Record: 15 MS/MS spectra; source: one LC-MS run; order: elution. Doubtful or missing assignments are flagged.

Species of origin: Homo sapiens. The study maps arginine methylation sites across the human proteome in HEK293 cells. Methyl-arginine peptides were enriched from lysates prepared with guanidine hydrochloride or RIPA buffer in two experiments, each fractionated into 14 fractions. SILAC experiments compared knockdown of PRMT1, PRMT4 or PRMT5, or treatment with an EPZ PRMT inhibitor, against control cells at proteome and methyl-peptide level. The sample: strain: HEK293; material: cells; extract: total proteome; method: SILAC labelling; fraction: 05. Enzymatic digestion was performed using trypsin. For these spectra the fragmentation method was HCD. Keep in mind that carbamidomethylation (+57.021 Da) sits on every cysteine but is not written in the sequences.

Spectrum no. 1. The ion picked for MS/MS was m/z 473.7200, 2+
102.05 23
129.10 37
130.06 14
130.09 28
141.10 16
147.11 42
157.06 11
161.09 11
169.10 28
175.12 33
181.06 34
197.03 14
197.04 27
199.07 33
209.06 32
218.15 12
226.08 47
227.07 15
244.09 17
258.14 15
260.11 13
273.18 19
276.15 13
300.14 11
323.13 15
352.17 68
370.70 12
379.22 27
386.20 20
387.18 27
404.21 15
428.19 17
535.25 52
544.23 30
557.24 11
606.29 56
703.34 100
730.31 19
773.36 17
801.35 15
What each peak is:
a1: 102.05
y1-H2O: 129.10
y1-NH3: 130.09
int(PA-CO): 141.10
y1: 147.11
int(PA): 169.10
b2-H2O: 226.08
b2-NH3: 227.07
b2: 244.09
y2-H2O: 258.14
int(MQ): 260.11
y2: 276.15
int(PAM): 300.14
b3-H2O: 323.13
y6++: 352.17
y3-H2O: 386.20
y3-NH3: 387.18
y3: 404.21
int(PAMQ): 428.19
y4: 535.25
int(PAMQE): 557.24
y5: 606.29
y6: 703.34
Peptide: ENPAMQEK
Estimated confidence: fairly confident
Mods: none | Theoretical neutral mass: 945.4226 Da | Mass error: +3.0 ppm | Order not fixed by the main ion series: E1-N2

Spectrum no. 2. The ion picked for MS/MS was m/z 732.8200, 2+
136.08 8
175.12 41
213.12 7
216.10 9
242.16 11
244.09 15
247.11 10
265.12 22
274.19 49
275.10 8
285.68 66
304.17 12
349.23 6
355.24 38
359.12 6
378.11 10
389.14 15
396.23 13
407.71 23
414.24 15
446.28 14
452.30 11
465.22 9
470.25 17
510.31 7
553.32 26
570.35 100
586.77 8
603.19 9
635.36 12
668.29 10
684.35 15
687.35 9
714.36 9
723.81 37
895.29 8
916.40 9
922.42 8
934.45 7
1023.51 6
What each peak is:
immonium Y: 136.08
y1: 175.12
int(NE-CO): 216.10
int(NE): 244.09
a2: 265.12
b2-H2O: 275.10
int(NED): 359.12
b3-H2O: 389.14
int(PAAR): 396.23
y7++: 407.71
y8++: 465.22
y5-NH3: 553.32
y5: 570.35
y10++: 586.77
y11++: 668.29
prec-H2O++: 723.81
b7: 895.29
Peptide: EYNEDEDPAARR
Estimated confidence: confident
Mods: none | Theoretical neutral mass: 1463.6277 Da | Mass error: -1.5 ppm | Order not fixed by the main ion series: N3-E4, E6-D7, P8-R11

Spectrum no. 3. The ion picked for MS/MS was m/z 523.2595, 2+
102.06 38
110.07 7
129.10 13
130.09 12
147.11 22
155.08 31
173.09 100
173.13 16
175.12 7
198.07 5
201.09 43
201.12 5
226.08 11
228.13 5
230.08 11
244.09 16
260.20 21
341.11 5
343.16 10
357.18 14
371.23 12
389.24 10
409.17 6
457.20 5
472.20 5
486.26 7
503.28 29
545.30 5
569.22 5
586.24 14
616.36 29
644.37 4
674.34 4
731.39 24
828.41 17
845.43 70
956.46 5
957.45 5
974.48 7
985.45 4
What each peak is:
immonium E: 102.06
y1-H2O: 129.10
y1-NH3: 130.09
y1: 147.11
a2: 173.09
b2: 201.09
int(EN-H2O): 226.08
int(LN): 228.13
int(ND): 230.08
int(EN): 244.09
y2: 260.20
int(NDL): 343.16
int(LNE): 357.18
y3-H2O: 371.23
y3: 389.24
int(NDLN): 457.20
int(ENDL): 472.20
y4-NH3: 486.26
y4: 503.28
y5: 616.36
y6: 731.39
y7-NH3: 828.41
y7: 845.43
y8-H2O: 956.46
y8-NH3: 957.45
y8: 974.48
Peptide: AENDLNELK
Estimated confidence: confident
Mods: none | Theoretical neutral mass: 1044.5088 Da | Mass error: -4.1 ppm | Order not fixed by the main ion series: none

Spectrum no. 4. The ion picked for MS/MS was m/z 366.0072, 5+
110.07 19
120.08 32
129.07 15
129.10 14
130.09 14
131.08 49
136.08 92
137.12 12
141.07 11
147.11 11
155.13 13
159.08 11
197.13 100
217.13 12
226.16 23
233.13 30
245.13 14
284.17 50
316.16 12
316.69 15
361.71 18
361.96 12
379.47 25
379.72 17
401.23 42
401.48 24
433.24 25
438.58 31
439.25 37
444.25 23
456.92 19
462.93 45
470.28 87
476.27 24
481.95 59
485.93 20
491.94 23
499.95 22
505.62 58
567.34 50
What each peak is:
immonium H: 110.07
y1-H2O: 129.10
y1-NH3: 130.09
y1: 147.11
a2: 197.13
y11+++: 444.25
y12+++: 481.95
y13+++: 505.62
Peptide: [Gln->pyro-Glu]-QLSALHRAPRPTRPDK
Estimated confidence: fairly confident
Mods: cyclisation to pyroglutamate on the N-terminus | Theoretical neutral mass: 1825.0071 Da | Mass error: -4.1 ppm | Order not fixed by the main ion series: Q1-S3, H6-D15

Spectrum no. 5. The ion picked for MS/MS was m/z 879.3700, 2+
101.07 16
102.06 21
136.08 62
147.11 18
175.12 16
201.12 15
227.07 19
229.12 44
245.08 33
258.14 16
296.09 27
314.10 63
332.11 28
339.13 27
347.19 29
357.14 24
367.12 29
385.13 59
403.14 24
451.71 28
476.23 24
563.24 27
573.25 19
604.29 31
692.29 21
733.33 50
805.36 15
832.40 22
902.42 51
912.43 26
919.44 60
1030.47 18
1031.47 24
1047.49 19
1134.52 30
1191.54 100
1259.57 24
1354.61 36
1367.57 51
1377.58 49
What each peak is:
immonium Q: 101.07
a1: 102.06
immonium Y: 136.08
y1: 147.11
int(VE-CO): 201.12
b2-H2O: 227.07
int(VE): 229.12
b2: 245.08
y2-H2O: 258.14
b3-H2O: 314.10
b3: 332.11
y3: 347.19
b4-H2O: 385.13
b4: 403.14
y4: 476.23
y5: 604.29
y6: 733.33
y7: 832.40
y8: 919.44
y9-NH3: 1030.47
y9-NH3 isotope: 1031.47
y9: 1047.49
y10: 1134.52
y11: 1191.54
y12: 1354.61
Peptide: EDSAYGSQSVEQEAEK as its M+1 isotope
Estimated confidence: fairly confident
Mods: none | Theoretical neutral mass: 1755.7435 Da | Order not fixed by the main ion series: E1-D2, A14-E15

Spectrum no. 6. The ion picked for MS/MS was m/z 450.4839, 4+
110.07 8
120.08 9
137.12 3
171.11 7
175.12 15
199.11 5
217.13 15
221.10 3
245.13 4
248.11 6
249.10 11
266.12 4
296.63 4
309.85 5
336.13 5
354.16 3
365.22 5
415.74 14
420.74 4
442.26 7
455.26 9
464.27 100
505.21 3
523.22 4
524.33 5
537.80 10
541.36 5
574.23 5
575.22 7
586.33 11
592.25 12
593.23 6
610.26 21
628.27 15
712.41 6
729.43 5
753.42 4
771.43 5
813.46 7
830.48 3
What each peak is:
immonium H: 110.07
immonium F: 120.08
int(PT-CO): 171.11
y1: 175.12
int(PT): 199.11
int(PF-CO): 217.13
int(PF): 245.13
b2-H2O: 248.11
b2-NH3: 249.10
b2: 266.12
y8+++: 309.85
b3-NH3: 336.13
b7-H2O++: 354.16
y6++: 365.22
y7++: 415.74
y8-H2O++: 455.26
y8++: 464.27
b5-H2O: 523.22
y4-NH3: 524.33
y9++: 537.80
y4: 541.36
y10++: 586.33
b6-H2O: 610.26
b6: 628.27
y6-NH3: 712.41
y6: 729.43
y7-NH3: 813.46
y7: 830.48
Peptide: QHSSTSPFPTSTPLRR
Estimated confidence: confident
Mods: none | Theoretical neutral mass: 1797.9122 Da | Mass error: -3.2 ppm | Order not fixed by the main ion series: Q1-H2, S3-S6, S11-T12, P13-R15

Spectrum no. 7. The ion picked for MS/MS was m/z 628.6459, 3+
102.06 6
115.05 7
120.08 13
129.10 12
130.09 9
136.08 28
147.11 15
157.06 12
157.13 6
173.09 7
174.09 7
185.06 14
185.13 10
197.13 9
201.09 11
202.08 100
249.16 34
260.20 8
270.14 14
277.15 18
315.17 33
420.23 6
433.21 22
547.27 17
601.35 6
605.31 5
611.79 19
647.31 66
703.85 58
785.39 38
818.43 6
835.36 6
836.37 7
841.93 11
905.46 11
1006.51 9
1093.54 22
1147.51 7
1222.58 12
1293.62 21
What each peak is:
immonium E: 102.06
y1-H2O: 129.10
y1-NH3: 130.09
immonium Y: 136.08
y1: 147.11
int(IA-CO): 157.13
int(AE-CO): 173.09
a2: 174.09
b2-NH3: 185.06
int(IA): 185.13
int(AE): 201.09
b2: 202.08
int(LY-CO): 249.16
y2: 260.20
int(LY): 277.15
b3: 315.17
y3: 420.23
y10++: 547.27
y5: 605.31
y11++: 611.79
y12++: 647.31
y13++: 703.85
y14++: 785.39
y7: 818.43
y15++: 841.93
y8: 905.46
y9: 1006.51
y10: 1093.54
y11: 1222.58
y12: 1293.62
Peptide: SNLYIAESTSGRGQCLK
Estimated confidence: confident
Mods: only the fixed ones | Theoretical neutral mass: 1882.9207 Da | Mass error: -2.6 ppm | Order not fixed by the main ion series: S1-N2, G11-R12, G13-Q14

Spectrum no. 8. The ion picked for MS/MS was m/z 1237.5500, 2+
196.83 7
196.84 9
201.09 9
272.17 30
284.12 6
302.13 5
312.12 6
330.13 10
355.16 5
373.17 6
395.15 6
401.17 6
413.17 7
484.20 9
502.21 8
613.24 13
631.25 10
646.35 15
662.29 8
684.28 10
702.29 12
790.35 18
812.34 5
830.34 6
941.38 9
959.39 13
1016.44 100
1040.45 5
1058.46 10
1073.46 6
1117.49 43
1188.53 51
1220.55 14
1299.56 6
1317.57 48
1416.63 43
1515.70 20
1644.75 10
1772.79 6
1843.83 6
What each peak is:
b2: 201.09
y2: 272.17
int(PEG): 284.12
a3: 302.13
b3-H2O: 312.12
b3: 330.13
int(PEGA): 355.16
a4: 373.17
b4: 401.17
b5-H2O: 484.20
b5: 502.21
b6-H2O: 613.24
b6: 631.25
y5: 662.29
b7-H2O: 684.28
b7: 702.29
y7: 790.35
b8-H2O: 812.34
b8: 830.34
b9-H2O: 941.38
b9: 959.39
y9: 1016.44
b10-H2O: 1040.45
b10: 1058.46
y10: 1117.49
y11: 1188.53
y12-H2O: 1299.56
y12: 1317.57
y13: 1416.63
y14: 1515.70
y15: 1644.75
y17: 1843.83
Peptide: AEEATEAQEVVEATPEGACTEPR
Estimated confidence: confident
Mods: only the fixed ones | Theoretical neutral mass: 2473.0915 Da | Mass error: -2.4 ppm | Order not fixed by the main ion series: A1-E2, P15-E16, G17-A18, C19-E21, P22-R23

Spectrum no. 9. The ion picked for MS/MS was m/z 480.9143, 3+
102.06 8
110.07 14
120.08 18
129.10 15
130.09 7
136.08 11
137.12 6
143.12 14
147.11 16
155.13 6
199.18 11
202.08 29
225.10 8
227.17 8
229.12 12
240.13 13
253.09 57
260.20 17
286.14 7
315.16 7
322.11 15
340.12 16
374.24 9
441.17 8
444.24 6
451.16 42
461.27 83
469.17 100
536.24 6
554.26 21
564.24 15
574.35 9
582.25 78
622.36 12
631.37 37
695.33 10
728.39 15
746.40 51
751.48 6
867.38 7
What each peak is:
immonium E: 102.06
immonium H: 110.07
y1-H2O: 129.10
y1-NH3: 130.09
y1: 147.11
int(IL-CO): 199.18
int(SN): 202.08
a2: 225.10
int(IL): 227.17
int(LD): 229.12
b2: 253.09
y2: 260.20
int(LDG): 286.14
int(ISN): 315.16
b3-H2O: 322.11
b3: 340.12
y3: 374.24
a4: 441.17
y4-NH3: 444.24
b4-H2O: 451.16
y4: 461.27
b4: 469.17
a5: 554.26
b5-H2O: 564.24
y5: 574.35
b5: 582.25
y6: 631.37
b6: 695.33
y7-H2O: 728.39
y7: 746.40
b8: 867.38
Peptide: DHSEILDGISNIK
Estimated confidence: confident
Mods: none | Theoretical neutral mass: 1439.7256 Da | Mass error: -3.2 ppm | Order not fixed by the main ion series: D1-H2

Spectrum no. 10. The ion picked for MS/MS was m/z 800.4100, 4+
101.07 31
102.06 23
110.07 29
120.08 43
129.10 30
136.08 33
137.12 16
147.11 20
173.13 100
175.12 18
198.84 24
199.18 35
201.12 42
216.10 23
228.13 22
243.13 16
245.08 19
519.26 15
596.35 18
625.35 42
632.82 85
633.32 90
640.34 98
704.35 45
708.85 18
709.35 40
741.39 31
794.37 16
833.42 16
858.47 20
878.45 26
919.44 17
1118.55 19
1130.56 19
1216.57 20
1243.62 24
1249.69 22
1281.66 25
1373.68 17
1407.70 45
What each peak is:
immonium Q: 101.07
immonium H: 110.07
a2: 173.13
y1: 175.12
b2: 201.12
y6: 640.34
y13++: 704.35
y7: 741.39
y8: 878.45
b11-H2O: 1118.55
y13: 1407.70
Peptide: SLSQGTQLPSHVTPTTGVPTMSLHTPPSPSR
Estimated confidence: tentative

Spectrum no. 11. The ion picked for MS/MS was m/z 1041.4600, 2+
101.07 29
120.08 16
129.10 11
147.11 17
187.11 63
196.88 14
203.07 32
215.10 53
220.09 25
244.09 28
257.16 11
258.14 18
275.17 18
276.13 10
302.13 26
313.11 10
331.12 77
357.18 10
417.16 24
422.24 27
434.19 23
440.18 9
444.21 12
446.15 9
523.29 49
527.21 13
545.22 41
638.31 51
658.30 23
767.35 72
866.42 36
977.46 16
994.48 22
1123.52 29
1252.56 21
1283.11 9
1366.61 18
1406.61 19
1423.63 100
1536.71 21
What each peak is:
immonium Q: 101.07
immonium F: 120.08
y1-H2O: 129.10
y1: 147.11
a2: 187.11
int(SD): 203.07
b2: 215.10
int(DQ): 244.09
y2-H2O: 257.16
y2-NH3: 258.14
y2: 275.17
int(FQ): 276.13
b3: 302.13
int(SDQ-H2O): 313.11
int(SDQ): 331.12
int(DQI): 357.18
b4: 417.16
y3: 422.24
int(SDQI): 444.21
y4: 523.29
b5-H2O: 527.21
b5: 545.22
y5: 638.31
b6: 658.30
y6: 767.35
y7: 866.42
y8-NH3: 977.46
y8: 994.48
y9: 1123.52
y10: 1252.56
y11: 1366.61
y12-NH3: 1406.61
y12: 1423.63
y13: 1536.71
Peptide: DVSDQIGNEEQVEDTFQK as its M+1 isotope
Estimated confidence: fairly confident
Mods: none | Theoretical neutral mass: 2079.9233 Da | Order not fixed by the main ion series: D1-V2

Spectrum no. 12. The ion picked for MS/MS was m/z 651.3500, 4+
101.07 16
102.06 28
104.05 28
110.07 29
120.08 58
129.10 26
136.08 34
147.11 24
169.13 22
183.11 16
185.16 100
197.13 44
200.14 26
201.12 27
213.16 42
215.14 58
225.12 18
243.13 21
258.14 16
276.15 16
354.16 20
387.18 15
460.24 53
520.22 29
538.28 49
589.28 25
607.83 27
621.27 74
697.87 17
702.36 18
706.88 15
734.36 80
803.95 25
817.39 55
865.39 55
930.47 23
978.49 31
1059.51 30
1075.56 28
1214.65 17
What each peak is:
immonium E: 102.06
immonium M: 104.05
immonium F: 120.08
y1-H2O: 129.10
y1: 147.11
int(PV-CO): 169.13
a2: 185.16
int(PV): 197.13
b2: 213.16
int(TL): 215.14
y2-H2O: 258.14
y2: 276.15
y3-H2O: 387.18
y4: 520.22
y5: 621.27
y6: 734.36
b15-H2O++: 803.95
y7: 865.39
Peptide: VIPDRSTKPVVFSPTLMLTDEEK
Estimated confidence: fairly confident
Mods: none | Theoretical neutral mass: 2601.3724 Da | Mass error: -0.6 ppm | Order not fixed by the main ion series: V1-I2, P3-L16, D20-E21

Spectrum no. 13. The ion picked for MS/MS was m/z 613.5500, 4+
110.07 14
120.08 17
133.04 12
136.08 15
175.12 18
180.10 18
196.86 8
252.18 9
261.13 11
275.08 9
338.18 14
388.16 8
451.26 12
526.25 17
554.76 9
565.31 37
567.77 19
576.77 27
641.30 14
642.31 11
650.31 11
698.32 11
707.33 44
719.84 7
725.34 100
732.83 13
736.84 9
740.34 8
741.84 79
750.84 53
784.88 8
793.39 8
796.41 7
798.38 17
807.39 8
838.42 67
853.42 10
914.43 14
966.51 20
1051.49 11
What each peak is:
immonium H: 110.07
immonium F: 120.08
immonium C(cam): 133.04
immonium Y: 136.08
y1: 175.12
int(CN): 275.08
y2: 338.18
int(LCN): 388.16
y3: 451.26
b9++: 526.25
y4: 565.31
b10-H2O++: 567.77
b10++: 576.77
b11-H2O++: 641.30
b5: 642.31
b11++: 650.31
b12-H2O++: 698.32
b12++: 707.33
y5: 725.34
b13-H2O++: 741.84
b13++: 750.84
b14-H2O++: 798.38
b14++: 807.39
y6: 838.42
b8: 914.43
b9: 1051.49
Peptide: NRIEENTGHTFNSLLCNLYR
Estimated confidence: confident
Mods: only the fixed ones | Theoretical neutral mass: 2450.1761 Da | Mass error: -2.1 ppm | Order not fixed by the main ion series: N1-E5, N6-G8

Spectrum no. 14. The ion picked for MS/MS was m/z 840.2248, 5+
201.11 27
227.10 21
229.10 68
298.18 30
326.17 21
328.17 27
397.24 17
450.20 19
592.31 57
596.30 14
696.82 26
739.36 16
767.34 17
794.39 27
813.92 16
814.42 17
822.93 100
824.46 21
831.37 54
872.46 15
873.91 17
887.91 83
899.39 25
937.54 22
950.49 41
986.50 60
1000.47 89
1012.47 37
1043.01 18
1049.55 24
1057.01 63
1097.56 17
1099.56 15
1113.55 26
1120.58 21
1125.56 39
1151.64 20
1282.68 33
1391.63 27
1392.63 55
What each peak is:
int(MP-CO): 201.11
int(PE): 227.10
int(MP): 229.10
int(VPE): 326.17
int(PMV): 328.17
int(PEVAQA): 596.30
b12++: 767.34
y7: 794.39
y16-H2O++: 813.92
y37^5: 814.42
y16++: 822.93
b13++: 831.37
y17++: 872.46
b14++: 887.91
y19++: 986.50
b17++: 1000.47
y10: 1049.55
b18++: 1057.01
b19++: 1113.55
y11: 1120.58
Peptide: EDEFRMPYLSHQQLPAGILPMVPEVAQAVGVSQGHHTK
Estimated confidence: fairly confident
Mods: none | Theoretical neutral mass: 4196.0936 Da | Mass error: -1.4 ppm | Order not fixed by the main ion series: D2-Q12, P15-G17, P20-M21, P23-Q27, V29-V31, S32-K38

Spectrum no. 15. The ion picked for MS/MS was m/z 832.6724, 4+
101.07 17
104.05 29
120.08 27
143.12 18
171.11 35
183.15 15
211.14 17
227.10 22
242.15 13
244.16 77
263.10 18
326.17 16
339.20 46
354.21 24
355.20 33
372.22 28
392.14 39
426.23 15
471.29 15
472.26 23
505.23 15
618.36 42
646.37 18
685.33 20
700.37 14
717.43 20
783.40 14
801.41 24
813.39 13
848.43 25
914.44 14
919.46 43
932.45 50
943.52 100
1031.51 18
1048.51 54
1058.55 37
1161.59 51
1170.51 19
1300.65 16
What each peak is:
immonium Q: 101.07
immonium M: 104.05
immonium F: 120.08
a2: 143.12
b2: 171.11
int(PL-CO): 183.15
int(PL): 211.14
int(PE): 227.10
b3: 242.15
y2: 244.16
int(PEV): 326.17
int(PLQ): 339.20
y3-H2O: 354.21
y3-NH3: 355.20
y3: 372.22
int(PLQS): 426.23
y4: 471.29
y8++: 472.26
y5: 618.36
int(PLQSMQ): 685.33
int(PEVFVQ): 700.37
y6: 717.43
b9-H2O: 783.40
b9: 801.41
b10-H2O: 914.44
b10: 932.45
y8: 943.52
b11: 1031.51
y18-NH3++: 1048.51
y9: 1058.55
y11: 1300.65
Peptide: VAASASLSNMVLAPLQSMQQNQDPEVFVQPK
Estimated confidence: fairly confident
Mods: none | Theoretical neutral mass: 3326.6639 Da | Mass error: -1.0 ppm | Order not fixed by the main ion series: V1-A2, S4-N9, L12-Q20, N21-Q22, P24-E25, P30-K31